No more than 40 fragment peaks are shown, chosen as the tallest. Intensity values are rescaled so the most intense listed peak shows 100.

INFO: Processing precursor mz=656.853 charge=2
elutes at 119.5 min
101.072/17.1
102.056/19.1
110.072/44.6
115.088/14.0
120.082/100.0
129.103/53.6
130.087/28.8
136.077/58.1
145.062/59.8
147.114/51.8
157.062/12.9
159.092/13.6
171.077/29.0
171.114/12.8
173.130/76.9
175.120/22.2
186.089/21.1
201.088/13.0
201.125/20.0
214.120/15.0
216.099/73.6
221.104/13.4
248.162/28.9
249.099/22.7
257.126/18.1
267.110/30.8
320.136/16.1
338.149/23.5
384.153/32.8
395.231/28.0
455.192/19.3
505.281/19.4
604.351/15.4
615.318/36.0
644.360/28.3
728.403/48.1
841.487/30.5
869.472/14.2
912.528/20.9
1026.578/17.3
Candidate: SGAANAILGYFTK
P(correct): 99%
Backbone bonds with an ion: 10 of 12
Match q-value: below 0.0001
Source protein: assimilatory sulfite reductase (NADPH) (MET10, A0A1D8PIF6)
Residues: 105-117
Taxon: Candida albicans
Residues the ladder does not order: S1-G2, G9-Y10
Peak labels:
mz,ion
120.082,F immonium
129.103,y1-H2O+
130.087,y1-NH3+
136.077,Y immonium
145.062,b2+
147.114,y1+
171.114,internal LG
186.089,internal AN
216.099,b3+
248.162,y2+
257.126,internal AAN
384.153,b5-NH3+
395.231,y3+
455.192,b6-NH3+
615.318,y5+
728.403,y6+
841.487,y7+
912.528,y8+
1026.578,y9+

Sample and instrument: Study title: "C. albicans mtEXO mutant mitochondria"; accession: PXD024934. The sample under study is from Candida albicans. The sample was digested using trypsin. Spectra were recorded on LTQ Orbitrap Elite using HCD fragmentation.